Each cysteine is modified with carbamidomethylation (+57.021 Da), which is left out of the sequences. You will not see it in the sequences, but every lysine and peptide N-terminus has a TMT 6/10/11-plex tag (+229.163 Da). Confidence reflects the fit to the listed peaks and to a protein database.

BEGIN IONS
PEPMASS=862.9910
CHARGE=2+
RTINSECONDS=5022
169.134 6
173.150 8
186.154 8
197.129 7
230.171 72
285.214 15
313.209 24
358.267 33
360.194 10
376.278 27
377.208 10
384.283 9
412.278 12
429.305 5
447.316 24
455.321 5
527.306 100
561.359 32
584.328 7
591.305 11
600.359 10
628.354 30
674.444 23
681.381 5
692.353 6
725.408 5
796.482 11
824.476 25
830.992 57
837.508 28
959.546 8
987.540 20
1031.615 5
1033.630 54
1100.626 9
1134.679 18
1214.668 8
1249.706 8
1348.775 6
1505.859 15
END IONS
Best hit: M[+15.9949]VDTPVYLNAK - 99%
Modifications: oxidation on M1; Mass error: +5.2 ppm; Bonds covered: 9 of 10; Observed mass: 1723.967 Da; Order taken from the database: P5-V6
Assigned peaks: 527.306 b3-CH4SO, 230.171 tag ion, 830.992 precursor-CH4SO²⁺, 1033.630 y7, 358.267 y1-H2O, 561.359 y3, 628.354 b4-CH4SO, 837.508 y5, 376.278 y1, 824.476 b6-CH4SO, 447.316 y2, 674.444 y4, 987.540 b7-CH4SO, 1134.679 y8, 412.278 b2-CH4SO, 591.305 b3, 377.208 b1, 360.194 int(PVY), 1100.626 b8-CH4SO, 1214.668 b9-CH4SO, 1249.706 y9, 1348.775 y10, 692.353 b4, 429.305 y2-H2O, 725.408 b5-CH4SO

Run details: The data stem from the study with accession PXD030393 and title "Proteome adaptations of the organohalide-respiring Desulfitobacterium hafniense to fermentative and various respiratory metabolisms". The sample comes from Desulfitobacterium hafniense DCB-2. Recorded for this sample: strain: DCB-2; material: cells; extract: OFF-Gel peptide fraction; fraction: 05. Cleaved with trypsin. Tandem mass spectra were obtained on Orbitrap Fusion Lumos by means of HCD fragmentation.